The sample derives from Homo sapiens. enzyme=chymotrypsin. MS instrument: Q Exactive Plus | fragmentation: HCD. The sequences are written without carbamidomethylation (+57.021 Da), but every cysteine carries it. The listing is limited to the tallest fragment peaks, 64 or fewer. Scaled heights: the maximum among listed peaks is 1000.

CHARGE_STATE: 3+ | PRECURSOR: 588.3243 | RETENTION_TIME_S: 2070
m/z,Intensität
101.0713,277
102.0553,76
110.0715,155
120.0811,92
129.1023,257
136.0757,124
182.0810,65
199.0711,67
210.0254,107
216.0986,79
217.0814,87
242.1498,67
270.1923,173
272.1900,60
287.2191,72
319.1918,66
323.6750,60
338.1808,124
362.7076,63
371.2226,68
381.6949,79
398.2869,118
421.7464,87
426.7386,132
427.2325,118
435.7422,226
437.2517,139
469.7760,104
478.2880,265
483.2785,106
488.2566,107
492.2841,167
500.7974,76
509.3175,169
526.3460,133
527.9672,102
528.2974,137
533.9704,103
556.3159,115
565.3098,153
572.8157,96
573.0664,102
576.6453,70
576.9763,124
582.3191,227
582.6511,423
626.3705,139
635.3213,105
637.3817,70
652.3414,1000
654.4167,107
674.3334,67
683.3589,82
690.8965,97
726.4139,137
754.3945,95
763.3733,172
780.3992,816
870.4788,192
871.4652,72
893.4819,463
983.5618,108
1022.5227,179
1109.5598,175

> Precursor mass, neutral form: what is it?
From (m/z − 1.00728) × 3 we get 1761.951 Da.

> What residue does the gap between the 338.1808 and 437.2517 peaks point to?
Gap of 99.0709 observed, consistent with residue mass 99.0684 for valine (V).

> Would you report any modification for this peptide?
Modifications to report: none.

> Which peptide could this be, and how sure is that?
RLKQQSELQSQVRY
Est. probability: 99%

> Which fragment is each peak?
182.08 = y1+; 338.18 = y2+; 437.25 = y3+; 565.31 = y4+; 652.34 = y5+; 780.40 = y6+; 893.48 = y7+; 1022.52 = y8+; 1109.56 = y9+; 270.19 = b2+; 398.29 = b3+; 526.35 = b4+; 371.22 = b6++; 870.48 = b7+; 435.74 = b7++; 983.56 = b8+; 492.28 = b8++; 556.32 = b9++; 635.32 = y5-NH3+; 763.37 = y6-NH3+; 381.69 = y6-H2O++; 674.33 = y11-H2O++; 509.32 = b4-NH3+; 637.38 = b5-NH3+; 319.19 = b5-NH3++; 362.71 = b6-NH3++; 426.74 = b7-H2O++; 427.23 = b7-NH3++; 483.28 = b8-H2O++; 582.32 = parent-H2O+++; 582.65 = parent-NH3+++; 199.07 = int SE-H2O; 216.10 = int QS; 217.08 = int SE; 242.15 = int LQ; 101.07 = immonium Q; 102.06 = immonium E; 136.08 = immonium Y

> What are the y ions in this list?
y1, y2, y3, y4, y5, y6, y7, y8 and y9.

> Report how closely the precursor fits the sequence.
+1.4 ppm, based on a calculated m/z of 588.3235.